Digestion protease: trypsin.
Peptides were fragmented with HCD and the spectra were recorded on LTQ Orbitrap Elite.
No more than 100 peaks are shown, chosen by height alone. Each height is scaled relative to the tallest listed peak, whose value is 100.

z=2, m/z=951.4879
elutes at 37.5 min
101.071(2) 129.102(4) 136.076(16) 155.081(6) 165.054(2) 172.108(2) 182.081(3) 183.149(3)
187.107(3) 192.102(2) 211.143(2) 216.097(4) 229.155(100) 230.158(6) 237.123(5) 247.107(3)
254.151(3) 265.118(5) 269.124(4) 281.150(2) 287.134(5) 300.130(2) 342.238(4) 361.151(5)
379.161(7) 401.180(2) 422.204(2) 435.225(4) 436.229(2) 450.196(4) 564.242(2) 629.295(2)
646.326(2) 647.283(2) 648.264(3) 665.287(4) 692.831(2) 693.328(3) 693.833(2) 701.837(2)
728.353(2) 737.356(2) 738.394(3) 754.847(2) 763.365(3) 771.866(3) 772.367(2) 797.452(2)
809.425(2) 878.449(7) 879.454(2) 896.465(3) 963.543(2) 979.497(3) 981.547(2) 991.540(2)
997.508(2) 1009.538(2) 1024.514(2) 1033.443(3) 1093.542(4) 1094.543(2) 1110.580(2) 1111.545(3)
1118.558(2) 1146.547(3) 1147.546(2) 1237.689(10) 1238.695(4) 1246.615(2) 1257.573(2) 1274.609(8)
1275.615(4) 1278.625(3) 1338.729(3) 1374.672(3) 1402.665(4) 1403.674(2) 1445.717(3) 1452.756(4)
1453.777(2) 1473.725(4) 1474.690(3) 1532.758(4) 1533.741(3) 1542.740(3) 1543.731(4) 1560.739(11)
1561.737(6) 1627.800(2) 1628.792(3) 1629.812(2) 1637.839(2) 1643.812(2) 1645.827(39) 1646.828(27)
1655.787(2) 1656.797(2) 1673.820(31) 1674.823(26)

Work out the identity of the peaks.
229.155: y2
342.238: y3
1237.689: y11
1338.729: y12
1637.839: y15
265.118: b2
379.161: b3
450.196: b4
564.242: b5
665.287: b6
1146.547: b10
1274.609: b11
1402.665: b12
701.837: b12(2+)
737.356: b13(2+)
1560.739: b14
1673.820: b15
211.143: y2-18
247.107: b2-18
361.151: b3-18
647.283: b6-18
648.264: b6-17
1257.573: b11-17
629.295: b11-17(2+)
692.831: b12-18(2+)
693.328: b12-17(2+)
728.353: b13-18(2+)
1542.740: b14-18
771.866: b14-18(2+)
237.123: a2
422.204: a4
1118.558: a10
1246.615: a11
1374.672: a12
1645.827: a15
216.097: int TN
269.124: int TNA-18
287.134: int TNA
300.130: int NAN
101.071: immonium Q
136.076: immonium Y
230.158: y2 M+1
693.833: b12-17(2+) M+1
772.367: b14-18(2+) M+1
1147.546: b10 M+1
1238.695: y11 M+1
1275.615: b11 M+1
1403.674: b12 M+1
1543.731: b14-18 M+1
1561.737: b14 M+1
1646.828: a15 M+1
1674.823: b15 M+1

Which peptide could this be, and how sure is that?
YTNANTPDRLQQASLPL
Confidence: 0.99

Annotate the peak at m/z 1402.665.
The peak at m/z 1402.665 is b12: the first 12 residues (YTNANTPDRLQQ), charge 1+.

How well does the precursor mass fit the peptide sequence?
Calculated m/z: 951.4894; error: -1.6 ppm.

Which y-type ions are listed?
y2, y3, y11, y12 and y15.

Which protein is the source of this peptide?
Chymotrypsinogen A (P00766, Bos taurus), residues 146 to 162.